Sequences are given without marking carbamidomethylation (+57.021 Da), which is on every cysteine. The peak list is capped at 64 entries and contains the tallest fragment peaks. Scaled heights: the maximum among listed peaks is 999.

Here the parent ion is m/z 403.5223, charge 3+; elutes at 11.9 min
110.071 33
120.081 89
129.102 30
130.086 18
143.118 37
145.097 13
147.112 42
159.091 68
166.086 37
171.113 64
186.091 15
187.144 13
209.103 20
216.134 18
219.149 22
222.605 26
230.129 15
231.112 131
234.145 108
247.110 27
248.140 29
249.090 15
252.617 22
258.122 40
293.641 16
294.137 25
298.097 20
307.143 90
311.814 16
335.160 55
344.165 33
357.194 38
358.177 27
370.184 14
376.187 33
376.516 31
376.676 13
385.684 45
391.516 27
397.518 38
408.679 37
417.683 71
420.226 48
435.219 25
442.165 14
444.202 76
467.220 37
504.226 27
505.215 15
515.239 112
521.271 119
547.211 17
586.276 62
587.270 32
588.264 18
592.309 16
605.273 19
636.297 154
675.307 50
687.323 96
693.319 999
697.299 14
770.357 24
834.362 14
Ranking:
- QFVM[+15.9949]TAAHCK, 99%
Formula: C51H81N15O15S2 | Mass error: -2.3 ppm | Matched intensity: 36% | Cleavages seen: 8 of 9 | Protein match: Mast cell protease 1 (Mcpt1, P09650) | Residues: 58-67 | Organism: Rattus norvegicus | Order not fixed by the main ion series: Q1-F2
Ions assigned: 110.07 is imm(H); 120.08 is imm(F); 129.10 is y1-H2O+; 130.09 is y1-NH3+; 147.11 is y1+; 222.61 is y3++; 248.14 is a2+; 258.12 is y4++; 293.64 is y5++; 307.14 is y2+; 311.81 is y8+++; 335.16 is y6-H2O++; 344.17 is y6++; 357.19 is b3-H2O+; 358.18 is b3-NH3+; 385.68 is y7-CH4SO++; 397.52 is prec-H2O+++; 408.68 is y7-H2O++; 417.68 is y7++; 435.22 is y8-CH4SO++; 444.20 is y3+; 467.22 is y8++; 504.23 is b4-H2O+; 505.22 is b4-NH3+; 515.24 is y4+; 586.28 is y5+; 605.27 is b5-H2O+; 687.32 is y6+; 770.36 is y7-CH4SO+; 834.36 is y7+
Another precursor seems to contribute: IGDTWSK [z=2] - 171.11 is b2+; 234.15 is y2+; 420.23 is y3+; 521.27 is y4+; 636.30 is y5+; 693.32 is y6+

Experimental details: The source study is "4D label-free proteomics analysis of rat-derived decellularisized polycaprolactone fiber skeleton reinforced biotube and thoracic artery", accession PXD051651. The origin of the sample is Rattus norvegicus. Conditions of this sample: material: decellularized polycaprolactone fiber reinforced biotube. The sample was digested using trypsin. Spectra were acquired by HCD fragmentation; the instrument was Orbitrap Fusion.